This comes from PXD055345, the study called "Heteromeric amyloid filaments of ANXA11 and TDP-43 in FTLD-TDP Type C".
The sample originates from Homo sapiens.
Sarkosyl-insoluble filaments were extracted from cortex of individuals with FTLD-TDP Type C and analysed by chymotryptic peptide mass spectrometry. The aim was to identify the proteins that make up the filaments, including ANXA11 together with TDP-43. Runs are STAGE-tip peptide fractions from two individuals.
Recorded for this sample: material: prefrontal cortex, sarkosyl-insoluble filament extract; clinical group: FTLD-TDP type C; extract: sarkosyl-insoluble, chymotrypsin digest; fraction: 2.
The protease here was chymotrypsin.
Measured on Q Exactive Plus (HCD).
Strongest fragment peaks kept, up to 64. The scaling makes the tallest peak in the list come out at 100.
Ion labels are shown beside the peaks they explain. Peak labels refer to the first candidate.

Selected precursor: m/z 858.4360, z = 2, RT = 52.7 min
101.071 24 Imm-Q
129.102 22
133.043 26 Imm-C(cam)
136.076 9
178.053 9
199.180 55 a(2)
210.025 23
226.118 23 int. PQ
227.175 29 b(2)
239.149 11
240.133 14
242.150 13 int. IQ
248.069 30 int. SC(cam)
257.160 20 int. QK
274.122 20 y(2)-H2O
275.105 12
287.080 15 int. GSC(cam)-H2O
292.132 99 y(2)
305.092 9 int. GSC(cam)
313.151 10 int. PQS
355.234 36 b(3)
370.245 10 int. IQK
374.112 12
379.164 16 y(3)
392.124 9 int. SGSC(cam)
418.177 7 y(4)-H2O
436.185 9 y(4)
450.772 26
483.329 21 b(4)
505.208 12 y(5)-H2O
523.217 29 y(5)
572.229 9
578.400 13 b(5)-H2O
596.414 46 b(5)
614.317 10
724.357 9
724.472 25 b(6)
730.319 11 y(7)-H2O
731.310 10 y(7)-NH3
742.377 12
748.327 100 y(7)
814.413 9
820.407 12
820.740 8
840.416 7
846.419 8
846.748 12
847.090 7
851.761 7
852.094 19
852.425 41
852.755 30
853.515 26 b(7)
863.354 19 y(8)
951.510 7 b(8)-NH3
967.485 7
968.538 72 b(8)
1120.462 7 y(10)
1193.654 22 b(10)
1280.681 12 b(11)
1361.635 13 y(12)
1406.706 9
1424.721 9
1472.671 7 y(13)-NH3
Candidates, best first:
  IIQKIQEDPQSGSC(cam)L [99%]
PTMs: carbamidomethylation on C14
Calculated monoisotopic mass: 1714.8560 Da
Error: +0.9 ppm
Intensity explained: 72%
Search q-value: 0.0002
Protein match: RNA-binding protein Nova-1 (NOVA1, P51513)
Neutral mass: 1714.857 Da
Order not shown by the fragments: P9-Q10, C14-L15